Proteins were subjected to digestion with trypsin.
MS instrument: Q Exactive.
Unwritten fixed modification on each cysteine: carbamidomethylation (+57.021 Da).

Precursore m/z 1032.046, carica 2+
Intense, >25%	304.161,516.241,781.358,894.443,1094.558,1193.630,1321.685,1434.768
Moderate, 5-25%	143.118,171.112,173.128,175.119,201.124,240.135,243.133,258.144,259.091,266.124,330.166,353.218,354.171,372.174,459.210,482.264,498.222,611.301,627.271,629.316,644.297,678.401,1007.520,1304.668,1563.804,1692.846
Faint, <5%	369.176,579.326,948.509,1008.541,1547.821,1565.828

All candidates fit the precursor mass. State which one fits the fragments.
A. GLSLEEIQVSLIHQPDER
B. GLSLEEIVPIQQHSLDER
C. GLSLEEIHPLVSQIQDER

The answer is A.

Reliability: 0.99
Interpreted peaks:
143.12,a2
171.11,b2
173.13,internal LS-CO
175.12,y1
201.12,internal LS
240.14,b3-H2O
243.13,internal LE
258.14,b3
259.09,internal EE
266.12,internal HQ
304.16,y2
330.17,internal SLE
353.22,b4-H2O
372.17,internal LEE
459.21,internal SLEE
482.26,b5-H2O
516.24,y4
611.30,b6-H2O
627.27,y5-NH3
629.32,b6
644.30,y5
781.36,y6
894.44,y7
1007.52,y8
1094.56,y9
1193.63,y10
1304.67,y11-NH3
1321.69,y11
1434.77,y12
1547.82,b14
1563.80,y13
1692.85,y14